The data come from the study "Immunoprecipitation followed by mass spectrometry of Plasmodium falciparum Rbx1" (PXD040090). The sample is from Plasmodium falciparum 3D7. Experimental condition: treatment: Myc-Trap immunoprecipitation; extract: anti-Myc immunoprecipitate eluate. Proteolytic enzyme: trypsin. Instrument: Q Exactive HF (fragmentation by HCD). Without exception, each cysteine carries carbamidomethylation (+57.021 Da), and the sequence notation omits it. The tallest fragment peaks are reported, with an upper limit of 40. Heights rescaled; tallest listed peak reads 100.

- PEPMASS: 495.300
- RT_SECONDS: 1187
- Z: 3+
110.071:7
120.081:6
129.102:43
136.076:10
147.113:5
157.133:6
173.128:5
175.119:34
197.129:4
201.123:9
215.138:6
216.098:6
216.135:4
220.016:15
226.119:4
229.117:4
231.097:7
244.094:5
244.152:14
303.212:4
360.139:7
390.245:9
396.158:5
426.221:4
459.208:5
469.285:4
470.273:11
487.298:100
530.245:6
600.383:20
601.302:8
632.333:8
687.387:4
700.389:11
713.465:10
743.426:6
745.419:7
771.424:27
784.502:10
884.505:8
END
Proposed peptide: KITEEVAIIPSKR (confidence 0.99)
Molecular formula: C66H118N18O20 | Theoretical neutral mass: 1482.8770 Da | Cleavages seen: 7 of 12 | Protein: 40S ribosomal protein S17, putative (PF3D7_1242700, Q8I502) | Organism: Plasmodium falciparum | Neutral mass: 1482.878 Da | Stretches of unproven order: K1-V6
Labelled peaks: y1 = 175.119 | y2 = 303.212 | y3 = 390.245 | y4 = 487.298 | y4^2+ = 244.152 | y5 = 600.383 | y6 = 713.465 | y7 = 784.502 | b6 = 700.389 | b7 = 771.424 | b8 = 884.505 | y4-H2O = 469.285 | y4-NH3 = 470.273 | a7 = 743.426 | internal IT-H2O = 197.129 | internal EV-CO = 201.123 | internal IT = 215.138 | internal SK = 216.135 | internal EV = 229.117 | internal TE = 231.097 | internal TEE = 360.139 | internal TEEV = 459.208